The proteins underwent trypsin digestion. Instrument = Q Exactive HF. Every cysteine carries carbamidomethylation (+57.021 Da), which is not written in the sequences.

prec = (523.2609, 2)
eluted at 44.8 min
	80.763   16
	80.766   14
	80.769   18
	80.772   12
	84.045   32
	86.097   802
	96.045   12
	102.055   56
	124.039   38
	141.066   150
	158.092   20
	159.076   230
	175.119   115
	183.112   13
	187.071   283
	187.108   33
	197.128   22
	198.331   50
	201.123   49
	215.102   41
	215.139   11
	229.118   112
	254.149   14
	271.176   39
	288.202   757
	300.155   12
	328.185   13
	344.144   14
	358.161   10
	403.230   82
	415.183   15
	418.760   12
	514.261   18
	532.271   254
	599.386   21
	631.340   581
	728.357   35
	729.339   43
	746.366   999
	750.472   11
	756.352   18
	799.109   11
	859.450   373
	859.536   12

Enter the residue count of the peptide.
9 amino acid residues.

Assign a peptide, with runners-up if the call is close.
GEIDVEDLR
Estimated confidence: 99%

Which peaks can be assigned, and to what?
mz,ion
84.05,immonium E-18
86.10,immonium L/I
102.06,immonium E
158.09,y1-17
159.08,a2
175.12,y1
187.07,b2
187.11,internal DV-28
201.12,internal ID-28
215.10,internal DV
229.12,internal ID
271.18,y2-17
288.20,y2
300.16,b3
328.19,internal IDV
344.14,internal DVE
358.16,internal EID
403.23,y3
415.18,b4
514.26,y4-18
532.27,y4
631.34,y5
728.36,y6-18
729.34,y6-17
746.37,y6
859.45,y7

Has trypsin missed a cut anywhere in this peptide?
Missed cleavages: none.

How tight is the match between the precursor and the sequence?
Calc. m/z 523.2617, error -1.4 ppm.

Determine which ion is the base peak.
m/z 746.366, ion y6, the last 6 residues (DVEDLR), charge 1+.

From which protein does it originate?
20 kDa calcium-binding protein (SM20, P15845), residues 104 to 112 (shared; other genes: 2).